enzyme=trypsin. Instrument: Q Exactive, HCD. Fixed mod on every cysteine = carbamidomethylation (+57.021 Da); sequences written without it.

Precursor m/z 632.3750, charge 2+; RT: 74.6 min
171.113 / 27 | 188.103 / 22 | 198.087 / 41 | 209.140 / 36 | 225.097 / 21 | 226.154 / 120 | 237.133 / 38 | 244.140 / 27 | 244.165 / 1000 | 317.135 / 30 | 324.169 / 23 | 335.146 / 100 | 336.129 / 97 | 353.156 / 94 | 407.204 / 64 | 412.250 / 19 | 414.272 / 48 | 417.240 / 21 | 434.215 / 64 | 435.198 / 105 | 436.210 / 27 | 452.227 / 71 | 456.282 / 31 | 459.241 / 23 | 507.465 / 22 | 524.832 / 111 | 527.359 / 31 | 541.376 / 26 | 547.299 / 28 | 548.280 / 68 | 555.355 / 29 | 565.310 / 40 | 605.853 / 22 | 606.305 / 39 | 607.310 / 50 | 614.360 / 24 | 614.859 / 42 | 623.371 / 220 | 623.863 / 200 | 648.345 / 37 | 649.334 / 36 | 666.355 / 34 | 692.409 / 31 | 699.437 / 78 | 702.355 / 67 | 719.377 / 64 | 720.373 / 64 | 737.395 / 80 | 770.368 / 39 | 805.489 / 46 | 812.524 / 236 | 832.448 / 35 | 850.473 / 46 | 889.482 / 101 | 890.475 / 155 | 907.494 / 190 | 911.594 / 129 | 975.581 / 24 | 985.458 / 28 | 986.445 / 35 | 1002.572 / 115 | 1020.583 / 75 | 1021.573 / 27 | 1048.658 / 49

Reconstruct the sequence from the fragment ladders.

The precursor sits at m/z 632.3750 with charge 2+, so the neutral mass is 1262.735 Da.

The y ladder begins at 19.018 (water plus a proton) and is read from the C-terminus:
y2 244.165: +225.147 = possibly K + P (order not shown)
y4 414.272: +170.107 = possibly A + V, or G + L/I (order not shown)
y5 527.359: +113.087 = L/I
y7 699.437: +172.078 = possibly A + T (order not shown)
y8 812.524: +113.087 = L/I
y9 911.594: +99.070 = V
y10 1048.658: +137.064 = H
Intact peptide (MH+) less the final y ion: 215.08 = possibly N + T, or Q + S (order not shown)

Start at 1.007 (a proton) and follow the b series from the N-terminus:
b? 353.156: +352.149 = residues not identified by this step
b? 452.227: +99.071 = V
b? 565.310: +113.083 = L/I
b? 666.355: +101.045 = T
b? 737.395: +71.040 = A
b? 850.473: +113.078 = L/I
b? 907.494: +57.021 = G
b? 1020.583: +113.089 = L/I
Between the last b ion and the whole peptide (MH+ - H2O): 225.15 = possibly K + P (order not shown)

Reading, N- to C-terminus: <gap 215.08>HVLTALGL<gap 225.147> (unresolved stretches are given as masses). L is written for L/I.

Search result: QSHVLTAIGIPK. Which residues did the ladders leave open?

215.08 Da is QS, whose residues add up to 215.091.
225.147 Da is PK, whose residues add up to 225.148.
The peptide's calculated mass is 1262.735 Da.

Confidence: secure
Peak assignments:
mz,ion
171.113,int. IG
188.103,a2
198.087,b2-H2O
209.140,int. HV-CO
225.097,int. SH
226.154,y2-H2O
237.133,int. HV
244.165,y2
324.169,int. SHV
335.146,b3-H2O
336.129,b3-NH3
353.156,b3
414.272,y4
434.215,b4-H2O
435.198,b4-NH3
452.227,b4
524.832,y10++
527.359,y5
547.299,b5-H2O
548.280,b5-NH3
565.310,b5
623.371,prec-H2O++
623.863,prec-NH3++
648.345,b6-H2O
649.334,b6-NH3
666.355,b6
699.437,y7
719.377,b7-H2O
720.373,b7-NH3
737.395,b7
812.524,y8
850.473,b8
889.482,b9-H2O
890.475,b9-NH3
907.494,b9
911.594,y9
1002.572,b10-H2O
1020.583,b10
1048.658,y10